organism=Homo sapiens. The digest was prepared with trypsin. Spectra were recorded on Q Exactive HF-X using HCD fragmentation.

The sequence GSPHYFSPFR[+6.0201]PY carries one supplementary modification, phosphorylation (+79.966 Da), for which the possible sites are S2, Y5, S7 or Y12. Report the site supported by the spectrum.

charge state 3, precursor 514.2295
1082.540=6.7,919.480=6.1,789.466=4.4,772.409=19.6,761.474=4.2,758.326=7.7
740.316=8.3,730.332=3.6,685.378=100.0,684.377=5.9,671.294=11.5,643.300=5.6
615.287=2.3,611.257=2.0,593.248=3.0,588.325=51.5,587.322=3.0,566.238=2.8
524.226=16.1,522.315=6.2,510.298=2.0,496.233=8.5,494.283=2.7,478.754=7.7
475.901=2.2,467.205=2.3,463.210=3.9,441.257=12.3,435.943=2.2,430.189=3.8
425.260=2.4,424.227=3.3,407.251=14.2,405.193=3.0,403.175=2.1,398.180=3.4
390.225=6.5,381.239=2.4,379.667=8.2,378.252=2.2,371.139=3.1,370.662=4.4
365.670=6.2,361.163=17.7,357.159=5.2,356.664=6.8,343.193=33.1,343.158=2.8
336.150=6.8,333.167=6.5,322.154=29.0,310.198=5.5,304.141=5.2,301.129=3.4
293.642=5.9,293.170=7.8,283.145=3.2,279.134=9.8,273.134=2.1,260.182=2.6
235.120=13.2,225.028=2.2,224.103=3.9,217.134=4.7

Evidence: b2 at 225.028 and y8 at 1082.540. Fits S2. Does not fit Y5. What is seen for y6 at 772.409, y7 at 919.480 and y8 at 1082.540 fits S2 and does not fit S7. A fit to y5²⁺ at 343.193, y4 at 588.325 and y5 at 685.378 is obtained with S2 and not with Y12. The modification resides on S2; written in full, GS[+79.9663]PHYFSPFR[+6.0201]PY.

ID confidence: near certain
Explained peaks: 224.103 -> b3-H3PO4 | 225.028 -> b2 | 235.120 -> int PH | 260.182 -> int R[+6.0201]P | 273.134 -> int HY-CO | 279.134 -> y2 | 301.129 -> int HY | 310.198 -> int FR[+6.0201] | 336.150 -> b6-H3PO4²⁺ | 343.193 -> y5²⁺ | 361.163 -> b4-H3PO4 | 379.667 -> b7-H3PO4²⁺ | 398.180 -> int PHY | 407.251 -> int PFR[+6.0201] | 424.227 -> y3-NH3 | 441.257 -> y3 | 494.283 -> int SPFR[+6.0201] | 524.226 -> b5-H3PO4 | 588.325 -> y4 | 671.294 -> b6-H3PO4 | 685.378 -> y5 | 758.326 -> b7-H3PO4 | 772.409 -> y6 | 919.480 -> y7 | 1082.540 -> y8